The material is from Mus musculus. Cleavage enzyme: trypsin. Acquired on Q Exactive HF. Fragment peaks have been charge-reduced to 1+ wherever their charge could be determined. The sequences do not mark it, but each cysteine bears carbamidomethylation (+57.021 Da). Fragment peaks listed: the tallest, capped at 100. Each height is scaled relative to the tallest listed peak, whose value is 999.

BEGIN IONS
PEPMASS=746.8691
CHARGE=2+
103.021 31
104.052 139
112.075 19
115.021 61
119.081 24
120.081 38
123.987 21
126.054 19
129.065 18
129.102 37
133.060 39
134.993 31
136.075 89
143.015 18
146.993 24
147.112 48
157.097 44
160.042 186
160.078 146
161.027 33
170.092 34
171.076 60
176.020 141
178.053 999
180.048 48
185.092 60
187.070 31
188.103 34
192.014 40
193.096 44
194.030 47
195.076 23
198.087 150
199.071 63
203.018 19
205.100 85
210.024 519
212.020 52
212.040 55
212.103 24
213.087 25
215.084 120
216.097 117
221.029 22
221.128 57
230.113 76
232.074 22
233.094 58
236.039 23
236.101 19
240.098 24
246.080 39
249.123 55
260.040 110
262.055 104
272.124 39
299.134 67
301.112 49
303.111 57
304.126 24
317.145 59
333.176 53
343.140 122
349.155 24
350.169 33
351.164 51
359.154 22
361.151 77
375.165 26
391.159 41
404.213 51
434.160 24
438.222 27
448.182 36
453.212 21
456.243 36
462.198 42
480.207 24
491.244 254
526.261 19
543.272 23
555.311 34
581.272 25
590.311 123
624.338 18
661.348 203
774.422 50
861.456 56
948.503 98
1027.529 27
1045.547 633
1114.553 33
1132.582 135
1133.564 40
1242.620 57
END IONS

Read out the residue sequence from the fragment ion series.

The precursor at m/z 746.8691 with charge 2+ has a neutral mass of 1491.724 Da.

y ions: C-terminus first, starting mass water plus a proton (19.018):
y1 147.112: +128.094 = K
y? 333.176: +186.064 = a gap, perhaps W, or A + D, or E + G
y? 404.213: +71.037 = A
y? 491.244: +87.031 = S
y? 590.311: +99.067 = V
y? 661.348: +71.037 = A
y? 774.422: +113.074 = L/I
y? 861.456: +87.034 = S
y? 948.503: +87.047 = S
y? 1045.547: +97.044 = P
y? 1132.582: +87.035 = S
From the last y ion to the intact peptide (MH+): 360.15 = residues not identified by this step

The b ladder begins at 1.007 (a proton) and is read from the N-terminus:
b2 233.094: +232.087 = a gap, perhaps M + T
b3 361.151: +128.057 = Q
b4 448.182: +87.031 = S

Combined: [gap 232.087]QSPSSLAVSA[gap 186.064]K. These steps give only the mass of each gap. Read L as L or I.

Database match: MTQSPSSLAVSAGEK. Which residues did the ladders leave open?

232.087: MT, 232.088 by calculation
186.064: GE, 186.064 by calculation
The whole peptide comes to 1491.724 Da, against 1491.724 measured.

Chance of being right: 99%
Peak annotations:
m/z 104.052: immonium M
m/z 129.102: y1-18
m/z 147.112: y1
m/z 198.087: int. SAG-18
m/z 205.100: a2
m/z 215.084: b2-18
m/z 216.097: int. SAG
m/z 233.094: b2
m/z 272.124: int. SPS
m/z 299.134: int. TQS-18
m/z 317.145: int. TQS
m/z 333.176: y3
m/z 343.140: b3-18
m/z 359.154: int. SPSS
m/z 361.151: b3
m/z 404.213: y4
m/z 448.182: b4
m/z 456.243: int. PSSLA
m/z 491.244: y5
m/z 555.311: int. PSSLAV
m/z 590.311: y6
m/z 661.348: y7
m/z 774.422: y8
m/z 861.456: y9
m/z 948.503: y10
m/z 1027.529: y11-18
m/z 1045.547: y11
m/z 1114.553: y12-18
m/z 1132.582: y12
m/z 1242.620: y13-18